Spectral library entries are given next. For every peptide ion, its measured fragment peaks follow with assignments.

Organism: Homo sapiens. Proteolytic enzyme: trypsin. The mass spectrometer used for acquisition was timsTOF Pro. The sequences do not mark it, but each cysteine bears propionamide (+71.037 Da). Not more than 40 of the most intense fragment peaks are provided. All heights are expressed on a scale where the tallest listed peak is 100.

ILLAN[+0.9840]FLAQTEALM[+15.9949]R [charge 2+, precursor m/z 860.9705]
227.176 19.8 "b2"; 298.212 16.8 "int. LLA"; 314.154 18.2; 340.261 17.5 "b3"; 341.260 19.3; 379.237 18.2; 385.190 15.4; 411.297 19.8 "b4"; 419.229 23.0; 435.239 16.8 "y3"
447.223 16.3 "int. LAN[+0.9840]F"; 469.250 32.5; 498.273 28.3; 506.279 31.0 "y4"; 532.308 15.1; 560.307 27.4; 610.293 17.2; 635.319 27.4 "y5"; 645.393 16.9 "a6"; 662.316 15.8
662.815 15.8; 672.367 18.5 "y6-CH4SO"; 673.392 71.8 "b6"; 680.855 24.6; 691.345 26.1 "y12²⁺"; 736.367 48.3 "y6"; 747.882 33.3 "y13²⁺"; 748.380 57.1 "y13²⁺ isotope"; 786.471 25.6 "b7"; 852.423 14.7
863.490 25.2; 864.424 64.6 "y7"; 871.464 21.1 "y8-CH4SO"; 935.461 99.0 "y8"; 975.513 16.2; 1048.543 100.0 "y9"; 1108.516 15.6; 1310.642 52.6 "y11"; 1324.599 15.7; 1381.670 29.1 "y12"
Certainty: 95%

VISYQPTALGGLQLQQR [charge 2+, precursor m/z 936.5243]
282.182 6.3 "b3-H2O"; 292.132 5.8 "int. YQ"; 300.195 14.0 "b3"; 303.181 8.9 "y2"; 379.164 38.0 "int. SYQ"; 417.251 7.9; 431.237 15.6 "y3"; 435.263 12.0 "a4"; 445.246 28.7 "b4-H2O"; 463.254 9.4 "b4"
478.232 23.1; 480.283 21.7; 492.252 12.3; 544.319 12.9 "y4"; 556.279 6.9; 563.320 9.5 "a5"; 573.310 8.8 "b5-H2O"; 591.316 75.8 "b5"; 641.369 32.0 "y12²⁺"; 672.381 23.8 "y5"
696.394 18.1 "y13-H2O²⁺"; 705.401 12.4 "y13²⁺"; 705.901 13.6 "y13²⁺ isotope"; 761.384 5.4; 785.461 6.9 "y6"; 787.433 10.1; 789.414 6.8 "b7"; 830.439 6.2 "y15²⁺"; 842.482 14.9 "y7"; 860.450 15.8 "b8"
899.506 65.5 "y8"; 928.013 9.9 "prec-NH3²⁺"; 973.536 13.9 "b9"; 1012.585 32.0 "y9"; 1083.631 14.9 "y10"; 1184.675 5.7 "y11"; 1281.727 100.0 "y12"; 1333.679 5.7; 1409.777 10.9 "y13"; 1410.782 11.4 "y13 isotope"
Certainty: 99%